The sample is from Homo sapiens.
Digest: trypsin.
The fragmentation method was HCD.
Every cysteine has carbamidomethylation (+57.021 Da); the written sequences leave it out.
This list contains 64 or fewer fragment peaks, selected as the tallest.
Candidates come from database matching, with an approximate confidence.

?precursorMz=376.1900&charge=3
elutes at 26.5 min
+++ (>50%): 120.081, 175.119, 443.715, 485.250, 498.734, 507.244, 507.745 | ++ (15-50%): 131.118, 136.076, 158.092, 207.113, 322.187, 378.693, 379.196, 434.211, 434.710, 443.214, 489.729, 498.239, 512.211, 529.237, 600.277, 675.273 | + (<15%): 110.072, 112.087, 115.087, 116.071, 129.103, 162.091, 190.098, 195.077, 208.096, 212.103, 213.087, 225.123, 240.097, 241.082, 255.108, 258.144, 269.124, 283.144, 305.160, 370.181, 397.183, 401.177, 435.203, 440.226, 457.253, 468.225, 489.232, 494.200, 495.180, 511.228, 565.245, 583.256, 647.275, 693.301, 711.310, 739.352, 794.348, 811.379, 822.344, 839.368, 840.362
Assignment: LQERDYFR (0.90)
Mods: none | Matched intensity: 54% | Observed mass: 1125.548 Da | Order not fixed by the main ion series: none
Annotated peaks:
y1: 175.119
y2: 322.187
y3: 485.250
y4: 600.277
y5 2+: 378.693
y6 2+: 443.214
y7 2+: 507.244
y1-NH3: 158.092
y2-NH3: 305.160
y3-NH3: 468.225
y4-NH3: 583.256
y5-NH3: 739.352
y5-NH3 2+: 370.181
y6-H2O 2+: 434.211
y7-H2O 2+: 498.239
y7-NH3 2+: 498.734
b2-NH3: 225.123
int(ERD): 401.177
int(QERD): 529.237
R-NH3 immonium: 112.087
F immonium: 120.081
Y immonium: 136.076